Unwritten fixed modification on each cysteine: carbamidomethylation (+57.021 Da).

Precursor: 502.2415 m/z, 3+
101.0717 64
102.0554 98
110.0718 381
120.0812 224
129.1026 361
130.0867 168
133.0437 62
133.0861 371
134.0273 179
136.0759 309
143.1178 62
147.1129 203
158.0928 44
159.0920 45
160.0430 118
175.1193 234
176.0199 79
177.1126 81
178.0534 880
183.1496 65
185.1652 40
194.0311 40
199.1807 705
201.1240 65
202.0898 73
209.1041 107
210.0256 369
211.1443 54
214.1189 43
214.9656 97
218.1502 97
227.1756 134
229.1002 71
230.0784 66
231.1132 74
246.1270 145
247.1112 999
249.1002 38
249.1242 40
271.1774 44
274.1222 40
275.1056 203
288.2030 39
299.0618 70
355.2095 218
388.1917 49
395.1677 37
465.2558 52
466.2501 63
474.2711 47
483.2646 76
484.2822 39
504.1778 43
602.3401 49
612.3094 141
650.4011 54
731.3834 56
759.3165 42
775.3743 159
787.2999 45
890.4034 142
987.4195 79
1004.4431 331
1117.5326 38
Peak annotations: 147.11 is y1 +K, 218.15 is y2 +A, 355.21 is y3 +H, 483.26 is y4 +Q, 612.31 is y5 +E, 775.37 is y6 +Y, 388.19 is y6++, 890.40 is y7 +D, 1004.44 is y8 +N, 1117.53 is y9 +I, 227.18 is b2 +LI, 129.10 is y1-H2O, 130.09 is y1-NH3, 201.12 is y2-NH3, 465.26 is y4-H2O, 987.42 is y8-NH3, 199.18 is a2, 395.17 is int. EQH, 101.07 is imm Q, 102.06 is imm E, 110.07 is imm H, 133.04 is imm C(cam), 136.08 is imm Y
Top candidate: LICINDYEQHAK with an M+1 precursor [0.70]; else LICIN(deam)DYEQHAK [0.20]
Source protein: 2-Hydroxyacid oxidase 1 (HAO1, Q9UJM8)
Position in protein: 5-16
Precursor neutral mass: 1503.703 Da (M+1 peak)

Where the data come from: Sample source (organism): Homo sapiens. Conditions of this sample: material: liver tissue; method: LC-MS/MS, Q Exactive HF. Cleaved with trypsin. The peptide ions were fragmented by HCD.